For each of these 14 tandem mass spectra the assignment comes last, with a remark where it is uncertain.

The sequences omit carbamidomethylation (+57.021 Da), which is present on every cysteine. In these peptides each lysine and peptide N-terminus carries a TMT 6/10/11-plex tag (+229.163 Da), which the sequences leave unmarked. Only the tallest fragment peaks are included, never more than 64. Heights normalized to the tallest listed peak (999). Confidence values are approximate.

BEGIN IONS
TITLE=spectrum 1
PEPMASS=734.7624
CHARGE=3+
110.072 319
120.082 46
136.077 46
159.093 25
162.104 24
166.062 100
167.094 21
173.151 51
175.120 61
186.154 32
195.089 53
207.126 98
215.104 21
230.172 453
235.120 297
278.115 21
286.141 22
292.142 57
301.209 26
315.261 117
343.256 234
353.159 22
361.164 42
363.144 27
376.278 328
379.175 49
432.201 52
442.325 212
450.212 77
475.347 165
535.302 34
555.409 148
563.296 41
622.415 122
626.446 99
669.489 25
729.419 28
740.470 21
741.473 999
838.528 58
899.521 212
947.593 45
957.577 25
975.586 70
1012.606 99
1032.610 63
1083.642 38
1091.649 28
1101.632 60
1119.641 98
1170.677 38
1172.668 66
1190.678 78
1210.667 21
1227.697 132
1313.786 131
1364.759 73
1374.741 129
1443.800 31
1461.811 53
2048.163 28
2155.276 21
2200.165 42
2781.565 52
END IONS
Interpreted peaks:
mz,ion
741.473,b5
230.172,cleaved tag
376.278,y1
110.072,H immonium
235.120,int(PH)
343.256,b1
442.325,b2
899.521,y5
475.347,y2
555.409,b3
1227.697,y9
622.415,y3
315.261,a1
1012.606,y6
626.446,b4
207.126,int(PH-CO)
1119.641,b9
1190.678,b10
450.212,int(PHGSA)
1364.759,y10
975.586,b7
1172.668,b10-H2O
1032.610,b8
1101.632,b9-H2O
838.528,b6
292.142,int(PHG)
195.089,int(HG)
1461.811,y11
379.175,int(PHGS)
120.082,F immonium
136.077,Y immonium
947.593,a7
563.296,int(PHGSAL)
1083.642,y7
1170.677,y8
1443.800,y11-H2O
1091.649,a9
957.577,b7-H2O
353.159,int(HGSA)
1210.667,y9-NH3
167.094,int(HG-CO)
278.115,int(YN)
Peptide matches:
1) IVLADPHGSALYNFVK (secure, 99%)

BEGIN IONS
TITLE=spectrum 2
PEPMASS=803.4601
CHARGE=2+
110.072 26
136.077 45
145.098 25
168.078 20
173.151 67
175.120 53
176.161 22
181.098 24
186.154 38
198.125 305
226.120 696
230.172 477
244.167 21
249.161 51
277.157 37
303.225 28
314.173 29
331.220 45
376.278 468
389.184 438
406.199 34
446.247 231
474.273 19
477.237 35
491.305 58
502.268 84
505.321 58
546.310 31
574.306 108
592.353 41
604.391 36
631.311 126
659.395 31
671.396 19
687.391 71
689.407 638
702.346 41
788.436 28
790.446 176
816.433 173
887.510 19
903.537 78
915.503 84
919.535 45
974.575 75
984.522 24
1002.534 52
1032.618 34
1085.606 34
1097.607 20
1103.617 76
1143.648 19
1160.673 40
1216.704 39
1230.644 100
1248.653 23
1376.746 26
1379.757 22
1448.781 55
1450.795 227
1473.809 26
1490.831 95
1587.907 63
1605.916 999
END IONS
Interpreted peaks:
mz,ion
1605.916,precursor
230.172,cleaved tag
376.278,y1
446.247,b2
816.433,b5
574.306,b3
1230.644,b9
915.503,b6
687.391,b4
491.305,y2
1002.534,b7
919.535,y6
331.220,b1
1160.673,y8
604.391,y3
1032.618,y7
546.310,a3
659.395,a4
303.225,a1
788.436,a5
984.522,b7-H2O
1097.607,b8-H2O
887.510,a6
1143.648,y8-NH3
Peptide matches:
1) TDQLEVSIDK (secure, 99%)

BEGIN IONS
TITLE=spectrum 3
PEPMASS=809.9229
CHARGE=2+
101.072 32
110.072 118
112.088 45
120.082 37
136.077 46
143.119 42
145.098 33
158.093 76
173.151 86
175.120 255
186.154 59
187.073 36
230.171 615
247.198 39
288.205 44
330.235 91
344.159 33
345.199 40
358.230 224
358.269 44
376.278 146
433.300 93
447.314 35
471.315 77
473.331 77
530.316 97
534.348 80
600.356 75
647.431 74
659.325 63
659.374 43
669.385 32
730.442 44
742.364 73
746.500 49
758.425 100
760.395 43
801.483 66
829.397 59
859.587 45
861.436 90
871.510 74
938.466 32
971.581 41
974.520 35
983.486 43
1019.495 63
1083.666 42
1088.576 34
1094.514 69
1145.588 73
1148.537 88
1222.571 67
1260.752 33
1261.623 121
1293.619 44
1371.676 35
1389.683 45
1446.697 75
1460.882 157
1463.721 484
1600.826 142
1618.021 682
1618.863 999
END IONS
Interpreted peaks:
mz,ion
230.171,cleaved tag
175.120,y1
358.230,b1
1261.623,y11
758.425,y7
330.235,a1
861.436,b5
1148.537,y10
471.315,b2
158.093,y1-NH3
600.356,b3
1145.588,b8
1019.495,y9
112.088,R-NH3 immonium
760.395,b4
974.520,b6
1088.576,b7
344.159,y3-NH3
101.072,Q immonium
Peptide matches:
1) QIECTINGLGER (secure, 99%)

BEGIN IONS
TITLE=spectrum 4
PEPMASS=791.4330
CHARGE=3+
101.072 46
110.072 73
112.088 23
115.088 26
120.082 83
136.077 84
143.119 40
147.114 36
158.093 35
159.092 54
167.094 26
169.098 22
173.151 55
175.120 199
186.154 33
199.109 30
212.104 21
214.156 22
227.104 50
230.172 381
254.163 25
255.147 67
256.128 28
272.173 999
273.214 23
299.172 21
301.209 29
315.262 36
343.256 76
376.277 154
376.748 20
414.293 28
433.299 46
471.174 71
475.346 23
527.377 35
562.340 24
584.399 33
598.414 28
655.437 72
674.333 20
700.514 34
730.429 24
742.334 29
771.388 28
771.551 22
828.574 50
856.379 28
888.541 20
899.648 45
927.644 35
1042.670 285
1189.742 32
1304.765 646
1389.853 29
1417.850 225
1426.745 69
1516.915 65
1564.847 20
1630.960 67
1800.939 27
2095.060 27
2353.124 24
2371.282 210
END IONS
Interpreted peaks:
mz,ion
272.173,y2
1304.765,b8
230.172,cleaved tag
1042.670,b6
1417.850,b9
175.120,y1
120.082,F immonium
343.256,b1
471.174,int(PEED)
1630.960,b11
255.147,y2-NH3
1516.915,b10
227.104,int(PE)
828.574,b4
899.648,a5
315.262,a1
927.644,b5
158.093,y1-NH3
700.514,b2
1189.742,b7
199.109,int(PE-CO)
1389.853,a9
742.334,y6
856.379,y7
254.163,y2-H2O
112.088,R-NH3 immonium
771.551,b3
212.104,int(NP)
Peptide matches:
1) LKAGVDFDLVNPEEDPR (secure, 99%)

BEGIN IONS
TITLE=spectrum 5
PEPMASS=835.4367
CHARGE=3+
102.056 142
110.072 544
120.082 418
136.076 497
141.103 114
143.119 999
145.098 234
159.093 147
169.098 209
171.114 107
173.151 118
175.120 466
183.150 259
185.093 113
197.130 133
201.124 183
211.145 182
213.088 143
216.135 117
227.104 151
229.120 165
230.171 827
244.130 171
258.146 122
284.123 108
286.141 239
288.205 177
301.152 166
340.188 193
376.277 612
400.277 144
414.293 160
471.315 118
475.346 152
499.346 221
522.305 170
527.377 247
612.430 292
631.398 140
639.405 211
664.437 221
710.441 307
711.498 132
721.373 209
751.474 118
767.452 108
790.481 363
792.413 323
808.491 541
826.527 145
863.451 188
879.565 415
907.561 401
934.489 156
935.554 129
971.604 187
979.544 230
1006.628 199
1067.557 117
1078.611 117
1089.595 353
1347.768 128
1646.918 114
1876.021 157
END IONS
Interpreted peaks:
mz,ion
230.171,cleaved tag
175.120,y1
710.441,b6
639.405,b5
863.451,b15^2
102.056,E immonium
471.315,b3
Peptide matches:
1) AAVPAAEMPGCTRALTLRM(+15.99)SR (uncertain, 50%)
2) AAVPAAEM(+15.99)PGCTRALTLRMSR (outside chance, 35%)

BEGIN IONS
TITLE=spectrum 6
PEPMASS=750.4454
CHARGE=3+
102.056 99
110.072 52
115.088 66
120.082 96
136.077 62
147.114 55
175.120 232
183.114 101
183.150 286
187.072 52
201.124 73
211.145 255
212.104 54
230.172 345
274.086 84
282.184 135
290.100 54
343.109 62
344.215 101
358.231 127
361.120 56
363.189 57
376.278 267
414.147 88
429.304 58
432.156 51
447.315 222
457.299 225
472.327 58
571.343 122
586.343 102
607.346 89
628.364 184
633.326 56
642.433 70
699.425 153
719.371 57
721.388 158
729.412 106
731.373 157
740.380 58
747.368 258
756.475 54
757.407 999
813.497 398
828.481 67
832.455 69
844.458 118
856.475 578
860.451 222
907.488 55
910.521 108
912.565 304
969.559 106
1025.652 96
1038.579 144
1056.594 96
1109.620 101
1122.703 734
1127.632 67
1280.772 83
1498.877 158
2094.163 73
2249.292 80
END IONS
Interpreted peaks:
mz,ion
757.407,b5
1122.703,y11
856.475,b6
813.497,y8
230.172,cleaved tag
912.565,y9
183.150,int(PL-CO)
211.145,int(PL)
175.120,y1
457.299,b2
628.364,b4
1038.579,b8-H2O
282.184,int(APL)
358.231,b1
571.343,b3
729.412,a5
969.559,b7
1109.620,b9-H2O
183.114,int(LS-H2O)
102.056,E immonium
1056.594,b8
1025.652,y10
1280.772,y13
201.124,int(LS)
642.433,y6
828.481,a6
1127.632,b9
472.327,y4
740.380,b5-NH3
429.304,a2
756.475,y7
187.072,int(GE)
Peptide matches:
1) QVNGEVLSAPLVGNGLVVVR (secure, 99%)

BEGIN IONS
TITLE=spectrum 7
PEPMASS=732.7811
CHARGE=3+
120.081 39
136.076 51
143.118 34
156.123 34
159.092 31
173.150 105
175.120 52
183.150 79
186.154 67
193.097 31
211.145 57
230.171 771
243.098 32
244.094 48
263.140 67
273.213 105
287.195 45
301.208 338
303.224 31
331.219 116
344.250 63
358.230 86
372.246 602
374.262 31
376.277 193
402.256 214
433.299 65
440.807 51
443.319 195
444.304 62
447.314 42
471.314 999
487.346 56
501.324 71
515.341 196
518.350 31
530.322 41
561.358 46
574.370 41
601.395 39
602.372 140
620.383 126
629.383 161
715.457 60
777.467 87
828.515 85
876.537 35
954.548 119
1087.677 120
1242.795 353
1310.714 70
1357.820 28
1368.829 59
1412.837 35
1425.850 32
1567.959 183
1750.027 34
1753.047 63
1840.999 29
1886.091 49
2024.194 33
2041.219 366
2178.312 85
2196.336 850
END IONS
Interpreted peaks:
mz,ion
2196.336,precursor
230.171,cleaved tag
376.277,y1
331.219,b1
828.515,y6
1368.829,b10
561.358,y3
447.314,y2
1750.027,b14
1425.850,b11
303.224,a1
Peptide matches:
1) TRVREIAAEIGLPNAK (probable, 90%)

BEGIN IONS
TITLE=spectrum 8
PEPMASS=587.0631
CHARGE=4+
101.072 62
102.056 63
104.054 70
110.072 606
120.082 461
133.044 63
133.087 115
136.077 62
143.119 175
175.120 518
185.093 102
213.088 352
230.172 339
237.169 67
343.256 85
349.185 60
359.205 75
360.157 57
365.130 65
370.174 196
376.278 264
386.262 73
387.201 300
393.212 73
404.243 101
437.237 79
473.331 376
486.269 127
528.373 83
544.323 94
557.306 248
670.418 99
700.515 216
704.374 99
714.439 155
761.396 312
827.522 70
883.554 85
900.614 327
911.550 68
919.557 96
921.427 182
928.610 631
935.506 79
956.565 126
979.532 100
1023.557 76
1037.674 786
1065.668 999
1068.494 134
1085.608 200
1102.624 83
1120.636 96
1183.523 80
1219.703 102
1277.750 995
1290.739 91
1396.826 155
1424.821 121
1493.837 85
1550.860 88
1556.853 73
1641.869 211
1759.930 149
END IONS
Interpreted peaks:
mz,ion
1065.668,b5
1277.750,b7
1037.674,a5
928.610,b4
110.072,H immonium
175.120,y1
120.082,F immonium
213.088,int(PD)
230.172,cleaved tag
900.614,a4
761.396,y7
387.201,y3
557.306,y5
700.515,b2
1641.869,b10
370.174,y3-NH3
921.427,y8
1396.826,a8
1068.494,y9
486.269,y4
1424.821,b8
185.093,int(PD-CO)
704.374,y6
343.256,b1
1183.523,y10
104.054,M immonium
365.130,int(FCG)
133.044,C(cam) immonium
360.157,int(PDF)
Peptide matches:
1) IKPMHPDFCGFAVPDR (secure, 99%)

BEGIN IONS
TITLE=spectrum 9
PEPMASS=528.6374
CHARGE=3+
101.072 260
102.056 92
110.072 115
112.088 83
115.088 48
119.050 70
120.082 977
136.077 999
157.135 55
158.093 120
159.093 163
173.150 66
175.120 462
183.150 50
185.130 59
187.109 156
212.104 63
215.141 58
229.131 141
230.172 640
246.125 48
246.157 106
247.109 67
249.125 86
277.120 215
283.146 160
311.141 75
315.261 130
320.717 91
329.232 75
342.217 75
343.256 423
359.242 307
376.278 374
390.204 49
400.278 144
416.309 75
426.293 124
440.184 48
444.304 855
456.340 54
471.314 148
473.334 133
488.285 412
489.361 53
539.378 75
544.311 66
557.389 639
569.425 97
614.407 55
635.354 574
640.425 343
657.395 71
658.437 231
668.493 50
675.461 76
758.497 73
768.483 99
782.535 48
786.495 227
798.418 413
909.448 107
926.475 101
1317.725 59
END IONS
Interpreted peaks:
mz,ion
136.077,Y immonium
120.082,F immonium
444.304,b2
230.172,cleaved tag
557.389,b3
635.354,y5
175.120,y1
343.256,b1
798.418,y6
488.285,y4
640.425,b4-H2O
359.242,y3
101.072,Q immonium
658.437,b4
786.495,b5
277.120,int(FE)
283.146,int(YF-CO)
229.131,y2-NH3
315.261,a1
426.293,b2-H2O
158.093,y1-NH3
909.448,y7-NH3
246.157,y2
926.475,y7
768.483,b5-H2O
102.056,E immonium
249.125,int(FE-CO)
112.088,R-NH3 immonium
416.309,a2
311.141,int(YF)
539.378,b3-H2O
342.217,y3-NH3
758.497,a5
185.130,int(LA)
215.141,int(TL)
157.135,int(LA-CO)
390.204,int(FEL)
440.184,int(YFE)
Peptide matches:
1) LTLTQYFELAR (secure, 99%)

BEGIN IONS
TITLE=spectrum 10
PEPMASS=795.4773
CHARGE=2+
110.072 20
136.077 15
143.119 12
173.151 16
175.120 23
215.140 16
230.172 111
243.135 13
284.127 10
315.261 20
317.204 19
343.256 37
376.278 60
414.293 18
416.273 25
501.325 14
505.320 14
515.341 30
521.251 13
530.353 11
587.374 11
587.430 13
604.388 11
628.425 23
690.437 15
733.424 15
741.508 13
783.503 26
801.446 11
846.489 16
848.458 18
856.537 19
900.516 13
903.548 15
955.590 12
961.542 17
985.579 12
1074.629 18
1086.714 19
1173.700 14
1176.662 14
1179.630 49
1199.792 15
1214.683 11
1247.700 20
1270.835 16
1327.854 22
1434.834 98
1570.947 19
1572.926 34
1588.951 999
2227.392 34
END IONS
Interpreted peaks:
mz,ion
230.172,cleaved tag
376.278,y1
343.256,b1
315.261,a1
1247.700,y9
414.293,b2
690.437,y4
903.548,y6
1176.662,y8
501.325,b3
900.516,b6
1214.683,b9
801.446,b5
Peptide matches:
1) IASWNVNSLK (probable, 90%)

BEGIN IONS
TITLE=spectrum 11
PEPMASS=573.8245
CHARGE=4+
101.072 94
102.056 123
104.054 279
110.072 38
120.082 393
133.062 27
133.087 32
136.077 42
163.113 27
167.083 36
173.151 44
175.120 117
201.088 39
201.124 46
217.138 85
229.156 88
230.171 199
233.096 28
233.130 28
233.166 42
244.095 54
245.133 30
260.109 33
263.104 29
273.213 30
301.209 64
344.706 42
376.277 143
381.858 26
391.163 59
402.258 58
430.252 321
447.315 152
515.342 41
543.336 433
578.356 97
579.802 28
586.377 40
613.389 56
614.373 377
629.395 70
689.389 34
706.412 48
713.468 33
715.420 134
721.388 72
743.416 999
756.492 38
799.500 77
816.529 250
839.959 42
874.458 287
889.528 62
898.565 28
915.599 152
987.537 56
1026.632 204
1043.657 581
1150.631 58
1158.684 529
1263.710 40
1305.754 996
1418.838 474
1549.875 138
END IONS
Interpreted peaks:
mz,ion
743.416,b5
1305.754,y9
1043.657,y7
1158.684,y8
1418.838,y10
543.336,b3
120.082,F immonium
614.373,b4
430.252,b2
874.458,b6
104.054,M immonium
816.529,y5
1026.632,y7-NH3
230.171,cleaved tag
915.599,y6
1549.875,y11
715.420,a5
102.056,E immonium
175.120,y1
101.072,Q immonium
217.138,int(ML-CO)
799.500,y5-NH3
629.395,y3-NH3
301.209,b1
391.163,int(FDQ)
402.258,a2
987.537,b7
244.095,int(DQ)
839.959,y12^2
515.342,a3
586.377,a4
201.088,int(AE)
273.213,a1
245.133,int(ML)
263.104,int(FD)
898.565,y6-NH3
Peptide matches:
1) AELAEMLFDQVGLNKR (secure, 99%)

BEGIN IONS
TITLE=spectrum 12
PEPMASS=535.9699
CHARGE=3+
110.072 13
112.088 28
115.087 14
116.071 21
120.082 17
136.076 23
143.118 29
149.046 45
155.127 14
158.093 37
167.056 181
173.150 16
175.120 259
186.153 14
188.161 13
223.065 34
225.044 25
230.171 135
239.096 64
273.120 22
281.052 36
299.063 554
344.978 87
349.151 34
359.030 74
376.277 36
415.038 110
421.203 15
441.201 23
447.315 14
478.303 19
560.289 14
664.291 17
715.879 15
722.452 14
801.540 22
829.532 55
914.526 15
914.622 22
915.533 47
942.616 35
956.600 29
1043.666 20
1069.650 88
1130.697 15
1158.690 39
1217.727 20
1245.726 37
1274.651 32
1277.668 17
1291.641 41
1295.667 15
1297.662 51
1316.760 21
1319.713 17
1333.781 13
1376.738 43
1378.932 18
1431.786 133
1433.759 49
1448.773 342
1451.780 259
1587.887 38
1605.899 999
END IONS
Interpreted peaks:
mz,ion
1605.899,precursor
175.120,y1
230.171,cleaved tag
1431.786,b10
829.532,b4
1158.690,b7
158.093,y1-NH3
1245.726,b8
942.616,b5
112.088,R-NH3 immonium
801.540,a4
914.622,a5
273.120,y2-NH3
1316.760,b9
1217.727,a8
664.291,y6
1319.713,y10
1130.697,a7
Peptide matches:
1) GGQKLESSADR (probable, 90%)

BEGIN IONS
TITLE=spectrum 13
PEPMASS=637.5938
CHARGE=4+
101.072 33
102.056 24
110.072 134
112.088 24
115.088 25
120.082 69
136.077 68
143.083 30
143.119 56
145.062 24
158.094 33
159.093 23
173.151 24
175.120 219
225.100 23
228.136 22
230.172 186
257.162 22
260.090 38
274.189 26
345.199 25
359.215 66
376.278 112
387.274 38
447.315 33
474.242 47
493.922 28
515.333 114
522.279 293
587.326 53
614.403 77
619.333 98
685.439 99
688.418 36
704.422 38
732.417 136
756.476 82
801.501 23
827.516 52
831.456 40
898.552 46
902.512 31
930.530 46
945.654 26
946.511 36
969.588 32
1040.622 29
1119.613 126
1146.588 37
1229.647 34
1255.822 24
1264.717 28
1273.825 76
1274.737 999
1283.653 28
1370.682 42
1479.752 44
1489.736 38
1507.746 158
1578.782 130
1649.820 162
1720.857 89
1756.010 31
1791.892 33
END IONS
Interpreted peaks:
mz,ion
522.279,b2
175.120,y1
230.172,cleaved tag
1649.820,b13
1507.746,b11
732.417,b4
110.072,H immonium
1578.782,b12
515.333,y4
685.439,y6
619.333,b3
1720.857,b14
756.476,y7
614.403,y5
136.077,Y immonium
359.215,b1
827.516,y8
898.552,y9
1479.752,a11
1370.682,b10
704.422,a4
387.274,y3
1489.736,b11-H2O
1146.588,b8
946.511,b6
1791.892,b15
101.072,Q immonium
158.094,y1-NH3
969.588,y10
143.083,int(AA)
1040.622,y11
1264.717,y13
1283.653,b9
274.189,y2
115.088,int(AA-CO)
112.088,R-NH3 immonium
102.056,E immonium
225.100,int(HS)
257.162,y2-NH3
228.136,int(VQ)
Peptide matches:
1) EYPIVDAEHSHAAAAAAVQLVR (secure, 99%)

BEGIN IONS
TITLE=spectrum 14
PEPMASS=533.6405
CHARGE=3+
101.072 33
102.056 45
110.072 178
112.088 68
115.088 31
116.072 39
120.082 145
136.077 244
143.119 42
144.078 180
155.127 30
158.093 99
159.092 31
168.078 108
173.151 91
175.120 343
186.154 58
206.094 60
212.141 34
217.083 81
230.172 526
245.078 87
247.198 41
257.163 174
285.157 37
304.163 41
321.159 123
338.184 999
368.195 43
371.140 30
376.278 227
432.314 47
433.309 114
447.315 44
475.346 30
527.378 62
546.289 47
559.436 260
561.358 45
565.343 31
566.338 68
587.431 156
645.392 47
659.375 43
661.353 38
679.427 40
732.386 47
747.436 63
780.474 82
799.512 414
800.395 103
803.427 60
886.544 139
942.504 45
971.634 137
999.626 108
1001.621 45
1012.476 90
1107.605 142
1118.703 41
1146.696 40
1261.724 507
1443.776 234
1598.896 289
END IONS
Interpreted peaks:
mz,ion
338.184,y2
230.172,cleaved tag
1261.724,b7
799.512,b3
175.120,y1
1598.896,precursor
559.436,a1
136.077,Y immonium
587.431,b1
120.082,F immonium
886.544,b4
971.634,a5
321.159,y2-NH3
999.626,b5
800.395,y6
158.093,y1-NH3
1012.476,y8
112.088,R-NH3 immonium
1118.703,a6
1146.696,b6
565.343,b6-NH3^2
Peptide matches:
1) KPDSIFDYR (probable, 90%)

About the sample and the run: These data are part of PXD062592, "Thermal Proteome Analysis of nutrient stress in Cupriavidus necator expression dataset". Organism of origin: Cupriavidus necator H16. The enzyme used for digestion was trypsin. Source instrument: Q Exactive. Fragment m/z values are singly charged equivalents where a charge could be assigned, and as recorded otherwise.